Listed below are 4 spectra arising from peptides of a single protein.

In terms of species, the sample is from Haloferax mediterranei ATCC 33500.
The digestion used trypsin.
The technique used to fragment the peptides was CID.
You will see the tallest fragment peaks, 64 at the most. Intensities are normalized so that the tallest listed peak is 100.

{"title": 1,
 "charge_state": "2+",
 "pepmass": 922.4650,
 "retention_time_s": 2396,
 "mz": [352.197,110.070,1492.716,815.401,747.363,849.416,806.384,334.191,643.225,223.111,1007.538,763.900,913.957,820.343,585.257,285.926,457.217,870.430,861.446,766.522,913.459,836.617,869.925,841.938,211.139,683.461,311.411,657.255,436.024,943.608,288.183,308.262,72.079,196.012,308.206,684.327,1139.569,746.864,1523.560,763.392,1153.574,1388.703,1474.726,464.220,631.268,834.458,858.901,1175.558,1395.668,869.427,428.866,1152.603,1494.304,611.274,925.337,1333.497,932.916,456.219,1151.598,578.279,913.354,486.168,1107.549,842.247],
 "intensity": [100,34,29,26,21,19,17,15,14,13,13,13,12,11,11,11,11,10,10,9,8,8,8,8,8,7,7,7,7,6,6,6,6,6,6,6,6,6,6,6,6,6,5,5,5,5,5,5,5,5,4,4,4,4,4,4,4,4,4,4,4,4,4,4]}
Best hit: TLHPEDGSPIIVEHGDK
Estimated probability: 99%
Could also be: none close
What each peak is:
- imm V, 72.079
- imm H, 110.070
- b(3)-H2O, 334.191
- b(3), 352.197
- y(4), 456.219
- y(5), 585.257
- y(6), 684.327
- y(14)++, 746.864
- b(14)++, 763.392
- y(15)-H2O++, 806.384
- y(15)++, 815.401
- b(16)++, 849.416
- p-H2O++, 913.459
- p-NH3++, 913.957
- y(9), 1007.538
- y(11), 1151.598
- y(11) isotope, 1152.603
- b(13), 1388.703
- y(13), 1395.668
- y(14)-H2O, 1474.726
- y(14), 1492.716

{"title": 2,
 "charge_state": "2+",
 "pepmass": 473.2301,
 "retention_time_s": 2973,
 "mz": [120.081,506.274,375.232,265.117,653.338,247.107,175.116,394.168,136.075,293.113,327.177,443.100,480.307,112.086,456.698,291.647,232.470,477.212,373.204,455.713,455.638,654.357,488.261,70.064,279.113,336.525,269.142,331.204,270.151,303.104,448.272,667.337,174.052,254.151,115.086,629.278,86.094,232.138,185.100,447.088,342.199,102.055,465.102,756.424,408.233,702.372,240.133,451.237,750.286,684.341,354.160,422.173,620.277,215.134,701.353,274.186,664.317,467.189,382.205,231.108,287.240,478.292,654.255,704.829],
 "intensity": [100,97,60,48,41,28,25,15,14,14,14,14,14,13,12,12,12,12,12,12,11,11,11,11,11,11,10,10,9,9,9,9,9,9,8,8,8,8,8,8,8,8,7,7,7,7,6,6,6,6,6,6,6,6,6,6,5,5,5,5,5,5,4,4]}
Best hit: EYFMTVR
Estimated probability: 99%
Could also be: none close
What each peak is:
- a(1), 102.055
- imm R-NH3, 112.086
- imm F, 120.081
- imm Y, 136.075
- y(1), 175.116
- a(2), 265.117
- y(2), 274.186
- FM internal, 279.113
- b(2), 293.113
- y(5)++, 327.177
- y(3), 375.232
- b(3)-H2O, 422.173
- y(4)-H2O, 488.261
- y(4), 506.274
- y(5), 653.338
- b(5)-H2O, 654.255

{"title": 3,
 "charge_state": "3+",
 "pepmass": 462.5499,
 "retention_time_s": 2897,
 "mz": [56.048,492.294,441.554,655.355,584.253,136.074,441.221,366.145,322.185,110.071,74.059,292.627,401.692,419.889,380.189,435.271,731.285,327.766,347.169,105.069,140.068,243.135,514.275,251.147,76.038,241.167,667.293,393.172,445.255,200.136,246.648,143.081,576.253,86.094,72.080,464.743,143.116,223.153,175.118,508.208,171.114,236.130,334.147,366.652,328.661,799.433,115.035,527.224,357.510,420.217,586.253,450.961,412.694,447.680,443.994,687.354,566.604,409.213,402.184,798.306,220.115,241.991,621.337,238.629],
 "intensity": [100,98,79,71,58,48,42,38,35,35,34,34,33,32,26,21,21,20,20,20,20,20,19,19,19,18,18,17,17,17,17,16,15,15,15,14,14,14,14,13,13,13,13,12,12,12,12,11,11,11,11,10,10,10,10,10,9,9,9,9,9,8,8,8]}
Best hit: HIEM[Oxidation]GM[Oxidation]YGIFR
Estimated probability: 99%
Could also be: none close
What each peak is:
- imm L/I, 86.094
- imm H, 110.071
- imm Y, 136.074
- GI-CO internal, 143.116
- GI internal, 171.114
- y(1), 175.118
- a(2), 223.153
- y(4)++, 246.648
- b(2), 251.147
- b(5)++, 292.627
- y(2), 322.185
- b(6)++, 366.145
- b(3), 380.189
- y(6)++, 401.692
- y(3), 435.271
- b(7)++, 447.680
- y(4), 492.294
- b(4), 527.224
- b(5), 584.253
- y(5), 655.355
- b(6), 731.285

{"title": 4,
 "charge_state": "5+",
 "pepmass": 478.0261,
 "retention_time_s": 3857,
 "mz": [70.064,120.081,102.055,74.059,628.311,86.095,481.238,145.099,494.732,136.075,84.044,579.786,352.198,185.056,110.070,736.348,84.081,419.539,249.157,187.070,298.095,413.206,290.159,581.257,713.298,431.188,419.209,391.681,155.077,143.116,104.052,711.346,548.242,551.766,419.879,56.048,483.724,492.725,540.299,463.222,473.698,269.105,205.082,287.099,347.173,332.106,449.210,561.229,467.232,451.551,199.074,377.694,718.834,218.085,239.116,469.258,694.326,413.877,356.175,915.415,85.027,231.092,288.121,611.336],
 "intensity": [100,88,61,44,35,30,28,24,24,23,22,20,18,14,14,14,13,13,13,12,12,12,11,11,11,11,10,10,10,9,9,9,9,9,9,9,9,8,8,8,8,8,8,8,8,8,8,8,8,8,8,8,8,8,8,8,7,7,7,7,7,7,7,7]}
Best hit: HTIEFTADSEPGIYLMHC[Carbamidomethyl]HK
Estimated probability: 99%
Could also be: none close
What each peak is:
- imm P, 70.064
- y(1)++, 74.059
- imm E-H2O, 84.044
- imm K-NH3, 84.081
- imm L/I, 86.095
- imm E, 102.055
- imm M, 104.052
- imm H, 110.070
- imm F, 120.081
- imm Y, 136.075
- AD internal, 187.070
- b(2), 239.116
- MH internal, 269.105
- TAD internal, 288.121
- HC[Carbamidomethyl] internal, 298.095
- b(3), 352.198
- b(6)-H2O++, 356.175
- y(10)+++, 419.209
- b(8)-H2O++, 449.210
- b(4)-H2O, 463.222
- b(4), 481.238
- b(9)-H2O++, 492.725
- y(7)++, 494.732
- y(9)++, 579.786
- y(4), 581.257
- b(5), 628.311
- b(6)-H2O, 711.346
- y(12)++, 736.348
- b(8), 915.415

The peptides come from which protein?
Membrane protein (aniA, I3R6M2).

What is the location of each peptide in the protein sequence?
HIEMGMYGIFR (194-204), EYFMTVR (216-222), TLHPEDGSPIIVEHGDK (259-275), HTIEFTADSEPGIYLMHCHK (326-345).

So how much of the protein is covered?
14% of the protein: 55 of 386 residues.